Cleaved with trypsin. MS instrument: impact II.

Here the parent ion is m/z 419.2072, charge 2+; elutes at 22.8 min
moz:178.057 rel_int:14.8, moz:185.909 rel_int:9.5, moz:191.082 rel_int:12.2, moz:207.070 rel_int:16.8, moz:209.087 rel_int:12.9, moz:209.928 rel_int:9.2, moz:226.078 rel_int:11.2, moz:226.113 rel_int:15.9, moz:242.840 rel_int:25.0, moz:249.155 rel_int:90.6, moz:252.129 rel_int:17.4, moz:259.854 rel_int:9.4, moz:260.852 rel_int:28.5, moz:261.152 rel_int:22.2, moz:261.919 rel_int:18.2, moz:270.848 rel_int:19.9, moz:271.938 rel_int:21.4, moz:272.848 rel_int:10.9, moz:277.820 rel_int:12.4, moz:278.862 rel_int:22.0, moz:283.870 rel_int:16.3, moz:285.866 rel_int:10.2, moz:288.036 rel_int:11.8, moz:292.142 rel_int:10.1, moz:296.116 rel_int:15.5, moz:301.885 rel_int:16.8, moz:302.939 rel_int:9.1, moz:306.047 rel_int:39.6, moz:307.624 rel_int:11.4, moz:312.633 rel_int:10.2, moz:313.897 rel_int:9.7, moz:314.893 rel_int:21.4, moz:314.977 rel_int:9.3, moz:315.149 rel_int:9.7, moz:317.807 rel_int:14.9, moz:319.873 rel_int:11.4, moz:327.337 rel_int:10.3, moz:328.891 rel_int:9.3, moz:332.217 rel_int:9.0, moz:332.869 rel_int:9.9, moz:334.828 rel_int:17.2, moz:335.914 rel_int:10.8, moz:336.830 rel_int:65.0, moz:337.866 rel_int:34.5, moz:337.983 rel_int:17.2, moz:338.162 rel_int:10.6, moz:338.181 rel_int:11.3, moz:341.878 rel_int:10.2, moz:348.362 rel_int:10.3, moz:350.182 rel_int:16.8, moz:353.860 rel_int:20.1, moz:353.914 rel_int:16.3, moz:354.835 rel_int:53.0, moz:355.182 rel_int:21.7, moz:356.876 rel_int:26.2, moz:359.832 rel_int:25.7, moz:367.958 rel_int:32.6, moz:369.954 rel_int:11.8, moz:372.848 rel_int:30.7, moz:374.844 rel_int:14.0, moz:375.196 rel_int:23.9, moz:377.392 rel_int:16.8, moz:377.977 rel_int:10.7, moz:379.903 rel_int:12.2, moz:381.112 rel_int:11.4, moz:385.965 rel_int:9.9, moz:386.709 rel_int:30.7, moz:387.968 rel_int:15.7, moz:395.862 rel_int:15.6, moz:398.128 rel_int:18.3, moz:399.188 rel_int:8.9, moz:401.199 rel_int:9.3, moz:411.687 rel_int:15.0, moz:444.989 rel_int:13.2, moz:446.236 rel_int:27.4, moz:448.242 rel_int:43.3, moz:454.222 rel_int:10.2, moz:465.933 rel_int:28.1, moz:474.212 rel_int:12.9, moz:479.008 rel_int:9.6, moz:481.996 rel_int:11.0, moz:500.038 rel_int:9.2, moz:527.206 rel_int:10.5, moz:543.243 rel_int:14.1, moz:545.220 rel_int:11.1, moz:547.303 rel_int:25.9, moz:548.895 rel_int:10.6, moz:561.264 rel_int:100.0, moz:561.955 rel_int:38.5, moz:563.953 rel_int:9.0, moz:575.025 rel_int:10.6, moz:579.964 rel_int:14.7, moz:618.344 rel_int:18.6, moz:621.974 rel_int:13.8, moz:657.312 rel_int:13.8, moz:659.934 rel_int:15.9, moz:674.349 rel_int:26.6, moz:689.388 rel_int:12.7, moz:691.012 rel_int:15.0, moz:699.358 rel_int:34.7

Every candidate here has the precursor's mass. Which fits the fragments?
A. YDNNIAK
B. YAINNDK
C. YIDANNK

Answer: C

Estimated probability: 98%
Annotated peaks:
ion	m/z
a2	249.155
y2	261.152
y3	375.196
y4	446.236
y5-H2O	543.243
y5	561.264
y6-NH3	657.312
y6	674.349